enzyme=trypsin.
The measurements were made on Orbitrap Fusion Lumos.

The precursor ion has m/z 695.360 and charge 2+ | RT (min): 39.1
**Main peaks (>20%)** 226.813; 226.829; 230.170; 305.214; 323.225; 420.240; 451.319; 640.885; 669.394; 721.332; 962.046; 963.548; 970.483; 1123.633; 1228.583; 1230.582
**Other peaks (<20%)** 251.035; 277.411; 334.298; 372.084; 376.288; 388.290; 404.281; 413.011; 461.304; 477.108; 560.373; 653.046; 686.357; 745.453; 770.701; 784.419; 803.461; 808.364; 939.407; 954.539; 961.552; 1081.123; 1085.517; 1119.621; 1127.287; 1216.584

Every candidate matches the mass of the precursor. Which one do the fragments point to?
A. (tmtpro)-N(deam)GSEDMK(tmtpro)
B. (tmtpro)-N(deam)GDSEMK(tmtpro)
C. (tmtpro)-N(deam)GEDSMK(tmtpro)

Candidate C, (tmtpro)-N(deam)GEDSMK(tmtpro). Count of matched b and y ions: 5 for A, 5 for B and 8 for C.

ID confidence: 99%
Interpreted peaks: 451.32: y1 +K(tmtpro), 669.39: y3 +SM, 784.42: y4 +D, 970.48: y6 +GE, 420.24: b1 +(tmtpro)-N(deam), 721.33: b4 +GED, 808.36: b5 +S, 939.41: b6 +M, 686.36: parent-18(2+), 305.21: intact tag